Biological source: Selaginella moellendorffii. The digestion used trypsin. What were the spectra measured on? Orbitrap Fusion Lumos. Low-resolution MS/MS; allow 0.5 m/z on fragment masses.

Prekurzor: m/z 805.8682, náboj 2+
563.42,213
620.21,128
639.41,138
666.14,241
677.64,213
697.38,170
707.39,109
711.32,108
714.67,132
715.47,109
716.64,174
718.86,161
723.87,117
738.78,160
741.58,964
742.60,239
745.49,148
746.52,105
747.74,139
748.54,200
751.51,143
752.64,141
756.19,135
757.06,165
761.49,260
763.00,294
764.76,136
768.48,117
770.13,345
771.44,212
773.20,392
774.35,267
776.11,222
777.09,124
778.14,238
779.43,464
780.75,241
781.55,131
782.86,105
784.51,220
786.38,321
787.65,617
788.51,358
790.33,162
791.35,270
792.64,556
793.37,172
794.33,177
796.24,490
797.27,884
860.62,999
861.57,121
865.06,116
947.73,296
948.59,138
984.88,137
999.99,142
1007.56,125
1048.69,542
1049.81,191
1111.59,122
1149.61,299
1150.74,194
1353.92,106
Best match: YVAQTTSPSDGDDVR (secure, 98%)
Mods: none
Molecular formula: C66H103N19O28
Matched intensity: 26%
Cleavages seen: 4 of 14
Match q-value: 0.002
Neutral mass: 1609.722 Da
Order not shown by the fragments: Y1-Q4, P8-R15
Identified fragments: y8 at 860.62; y9 at 947.73; y10 at 1048.69; y11 at 1149.61; b5 at 563.42; b7 at 751.51; y7-H2O at 745.49; parent-H2O++ at 797.27; y8 13C at 861.57; y9 13C at 948.59; y10 13C at 1049.81; y11 13C at 1150.74